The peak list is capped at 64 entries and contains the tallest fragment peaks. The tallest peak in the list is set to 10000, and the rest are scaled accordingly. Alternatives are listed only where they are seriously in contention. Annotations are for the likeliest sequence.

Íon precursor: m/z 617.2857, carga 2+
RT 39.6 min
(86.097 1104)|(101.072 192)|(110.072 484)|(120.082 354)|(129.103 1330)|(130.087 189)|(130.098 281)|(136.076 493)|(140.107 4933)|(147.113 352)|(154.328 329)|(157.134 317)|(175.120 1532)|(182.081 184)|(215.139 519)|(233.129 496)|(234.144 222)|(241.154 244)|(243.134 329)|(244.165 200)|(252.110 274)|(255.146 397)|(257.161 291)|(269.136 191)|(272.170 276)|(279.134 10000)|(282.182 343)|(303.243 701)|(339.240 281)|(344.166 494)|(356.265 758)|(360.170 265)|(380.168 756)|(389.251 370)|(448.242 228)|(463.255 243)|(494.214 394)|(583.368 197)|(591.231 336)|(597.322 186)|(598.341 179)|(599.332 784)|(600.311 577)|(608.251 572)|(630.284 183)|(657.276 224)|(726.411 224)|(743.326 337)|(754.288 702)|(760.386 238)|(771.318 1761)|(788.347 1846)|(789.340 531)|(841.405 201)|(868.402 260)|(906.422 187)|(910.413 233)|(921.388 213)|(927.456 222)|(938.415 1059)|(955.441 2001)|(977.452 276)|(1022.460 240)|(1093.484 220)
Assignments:
182.08  y1 +Y
279.13  y2 +P
463.26  y3 +K(prop)
252.11  b3 +GGH
380.17  b4 +Q
494.21  b5 +N
608.25  b6 +N
771.32  b7 +Y
955.44  b8 +K(prop)
591.23  b6-NH3
754.29  b7-NH3
938.42  b8-NH3
743.33  a7
282.18  int K(prop)P
101.07  imm. Q
110.07  imm. H
136.08  imm. Y
Best candidate: GGHQNNYK(prop)PY, probability 90%
Calculated mass: 1232.5574 Da
Precursor mass error: -0.5 ppm
Bonds covered: 7 of 9
Organism: Homo sapiens

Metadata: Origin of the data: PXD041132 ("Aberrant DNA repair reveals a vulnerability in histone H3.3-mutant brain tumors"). The sample analysed here came from Homo sapiens. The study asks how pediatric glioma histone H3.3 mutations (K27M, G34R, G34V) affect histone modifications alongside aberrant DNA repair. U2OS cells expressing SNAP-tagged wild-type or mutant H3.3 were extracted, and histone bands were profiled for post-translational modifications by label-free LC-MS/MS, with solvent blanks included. Experimental condition: strain: U2OS; material: cells (histone gel bands from total extract). Cleaved with trypsin. Spectra were recorded on Q Exactive HF using HCD fragmentation.